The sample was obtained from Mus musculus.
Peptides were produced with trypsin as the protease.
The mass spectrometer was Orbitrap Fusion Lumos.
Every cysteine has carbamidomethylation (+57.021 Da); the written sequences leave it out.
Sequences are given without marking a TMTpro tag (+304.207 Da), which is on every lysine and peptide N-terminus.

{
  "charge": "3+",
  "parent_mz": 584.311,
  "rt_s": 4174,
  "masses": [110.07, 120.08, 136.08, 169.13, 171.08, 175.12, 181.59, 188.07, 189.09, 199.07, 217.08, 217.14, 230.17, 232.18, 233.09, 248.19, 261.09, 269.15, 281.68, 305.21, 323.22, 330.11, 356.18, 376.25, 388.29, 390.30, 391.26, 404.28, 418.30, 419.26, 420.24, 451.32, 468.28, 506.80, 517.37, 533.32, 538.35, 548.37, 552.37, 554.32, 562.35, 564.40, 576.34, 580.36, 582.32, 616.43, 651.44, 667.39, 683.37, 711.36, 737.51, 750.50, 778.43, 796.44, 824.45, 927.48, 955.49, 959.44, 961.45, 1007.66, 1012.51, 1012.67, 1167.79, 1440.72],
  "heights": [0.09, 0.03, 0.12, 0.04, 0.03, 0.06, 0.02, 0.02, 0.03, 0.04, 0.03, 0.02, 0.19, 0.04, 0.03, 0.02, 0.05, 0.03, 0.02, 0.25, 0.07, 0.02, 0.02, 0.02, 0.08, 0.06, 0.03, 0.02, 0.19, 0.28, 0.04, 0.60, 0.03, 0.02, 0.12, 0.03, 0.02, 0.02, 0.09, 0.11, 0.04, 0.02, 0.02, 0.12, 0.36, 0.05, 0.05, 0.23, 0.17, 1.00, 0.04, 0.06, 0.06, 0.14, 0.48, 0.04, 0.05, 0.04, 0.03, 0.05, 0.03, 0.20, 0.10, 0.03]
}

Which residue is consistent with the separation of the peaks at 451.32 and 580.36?
gap=129.04; residue=glutamate (E); residue mass=129.04

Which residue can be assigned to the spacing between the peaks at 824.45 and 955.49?
The separation is 131.04, consistent with methionine (M) at residue mass 131.04.

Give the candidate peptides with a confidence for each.
NYELMESEK [high]

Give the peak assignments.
[(711.36, "b3+"), (451.32, "y1+"), (824.45, "b4+"), (582.32, "b2+"), (419.26, "b1+"), (305.21, "tag ion"), (667.39, "y3+"), (683.37, "a3+"), (796.44, "y4+"), (580.36, "y2+"), (136.08, "Imm-Y"), (554.32, "a2+"), (778.43, "y4-H2O+"), (261.09, "internal ME"), (955.49, "b5+"), (927.48, "y5+"), (562.35, "y2-H2O+"), (199.07, "internal ES-H2O"), (189.09, "internal ES-CO"), (217.08, "internal ES"), (391.26, "a1+"), (233.09, "internal ME-CO"), (281.68, "y2-H2O++")]

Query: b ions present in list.
b1, b2, b3, b4 and b5.

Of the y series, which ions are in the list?
y1, y2, y3, y4 and y5.